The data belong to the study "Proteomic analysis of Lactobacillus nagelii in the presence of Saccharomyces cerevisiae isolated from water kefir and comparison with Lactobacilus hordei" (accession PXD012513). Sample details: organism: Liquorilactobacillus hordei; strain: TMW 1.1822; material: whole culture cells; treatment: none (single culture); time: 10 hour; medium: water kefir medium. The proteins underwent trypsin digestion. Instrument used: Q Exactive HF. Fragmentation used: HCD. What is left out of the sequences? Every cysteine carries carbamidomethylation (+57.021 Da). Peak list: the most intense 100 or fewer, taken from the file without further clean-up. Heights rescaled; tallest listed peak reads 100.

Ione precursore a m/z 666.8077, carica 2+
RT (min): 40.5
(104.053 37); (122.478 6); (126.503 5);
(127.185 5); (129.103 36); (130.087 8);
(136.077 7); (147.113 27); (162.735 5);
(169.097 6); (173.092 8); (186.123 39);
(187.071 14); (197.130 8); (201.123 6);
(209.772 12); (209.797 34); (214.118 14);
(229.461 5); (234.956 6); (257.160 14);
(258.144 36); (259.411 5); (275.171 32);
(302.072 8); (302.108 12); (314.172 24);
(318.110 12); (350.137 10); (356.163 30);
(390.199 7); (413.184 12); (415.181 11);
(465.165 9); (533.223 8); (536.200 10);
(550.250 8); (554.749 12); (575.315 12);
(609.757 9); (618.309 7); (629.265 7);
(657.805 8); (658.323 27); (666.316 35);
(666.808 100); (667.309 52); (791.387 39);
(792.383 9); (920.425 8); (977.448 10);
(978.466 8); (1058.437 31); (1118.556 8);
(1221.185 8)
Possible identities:
* [Gln->pyro-Glu]-QLMGESEGKDQK | 99%
Mods: cyclisation to pyroglutamate on the N-terminus; Chemical formula: C54H89N15O22S; Calculated monoisotopic mass: 1331.6027 Da; Intensity explained: 64%; Bonds covered: 9 of 11; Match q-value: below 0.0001; Observed mass: 1331.601 Da
Fragment matches:
104.053	imm(M)
129.103	y(1)-H2O
130.087	y(1)-NH3
147.113	y(1)
186.123	internal-GK
187.071	internal-GE
197.130	a(2)
257.160	y(2)-H2O
258.144	y(2)-NH3
275.171	y(2)
318.110	internal-MGE
356.163	b(3)
390.199	y(3)
413.184	b(4)
554.749	y(10)²⁺
575.315	y(5)
629.265	b(6)
657.805	parent-H2O²⁺
666.808	parent²⁺
667.309	parent²⁺ 13C
791.387	y(7)
920.425	y(8)
977.448	y(9)
1058.437	b(10)